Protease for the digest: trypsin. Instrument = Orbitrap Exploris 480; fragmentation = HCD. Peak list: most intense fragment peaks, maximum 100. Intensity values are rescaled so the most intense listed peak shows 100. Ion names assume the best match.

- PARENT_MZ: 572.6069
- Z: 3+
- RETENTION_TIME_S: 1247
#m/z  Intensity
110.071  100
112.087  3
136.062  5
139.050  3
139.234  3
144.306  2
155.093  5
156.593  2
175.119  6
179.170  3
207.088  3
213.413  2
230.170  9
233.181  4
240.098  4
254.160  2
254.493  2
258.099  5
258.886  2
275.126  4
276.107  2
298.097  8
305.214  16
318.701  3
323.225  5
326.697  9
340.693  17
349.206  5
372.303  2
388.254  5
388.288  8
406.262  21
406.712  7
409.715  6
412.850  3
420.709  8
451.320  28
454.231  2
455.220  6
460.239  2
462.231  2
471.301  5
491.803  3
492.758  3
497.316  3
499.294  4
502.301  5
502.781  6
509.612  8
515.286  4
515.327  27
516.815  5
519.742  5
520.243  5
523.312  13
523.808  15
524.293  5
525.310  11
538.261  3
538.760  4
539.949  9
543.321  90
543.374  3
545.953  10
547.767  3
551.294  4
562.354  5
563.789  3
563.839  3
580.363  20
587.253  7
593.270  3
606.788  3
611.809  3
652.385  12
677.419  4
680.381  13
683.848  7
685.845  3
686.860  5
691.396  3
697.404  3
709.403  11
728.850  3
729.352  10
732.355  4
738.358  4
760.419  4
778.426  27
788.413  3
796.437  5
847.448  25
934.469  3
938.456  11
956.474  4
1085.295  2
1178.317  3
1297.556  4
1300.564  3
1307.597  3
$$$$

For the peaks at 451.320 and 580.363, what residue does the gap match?
Gap: 129.043 | Match: glutamate (E) | Residue mass: 129.043

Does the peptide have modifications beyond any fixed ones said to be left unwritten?
Yes, namely a TMTpro tag on the N-terminus, carbamidomethylation on C4, phosphorylation on S5 and a TMTpro tag on K8.

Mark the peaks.
451.320: y1 +K[TMTpro]
580.363: y2 +E
709.403: y3 +E
587.253: y6(2+) +HC[Carbamidomethyl]S[Phospho]
406.262: b1 +[TMTpro]-T
543.321: b2 +H
680.381: b3 +H
340.693: b3(2+)
420.709: b4(2+) +C[Carbamidomethyl]
562.354: y2-18
691.396: y3-18
778.426: y4-98
938.456: y5-98
538.261: y6-98(2+)
606.788: y7-98(2+)
525.310: b2-18
455.220: b5-98(2+)
519.742: b6-98(2+)
515.327: a2
652.385: a3
539.949: precursor-98(3+)
275.126: internal HH
298.097: internal HC[Carbamidomethyl]
110.071: H immonium
305.214: intact tag
520.243: b6-98(2+) iso1

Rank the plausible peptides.
[TMTpro]-THHC[Carbamidomethyl]S[Phospho]EEK[TMTpro]
Probability correct: 99%

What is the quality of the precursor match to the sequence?
Against the calculated m/z of 572.6071, the error is -0.4 ppm.

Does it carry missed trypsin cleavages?
The peptide contains none.

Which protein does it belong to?
Peptidyl-prolyl cis-trans isomerase-like 4 (PPIL4, Q8WUA2), residues 389 to 396.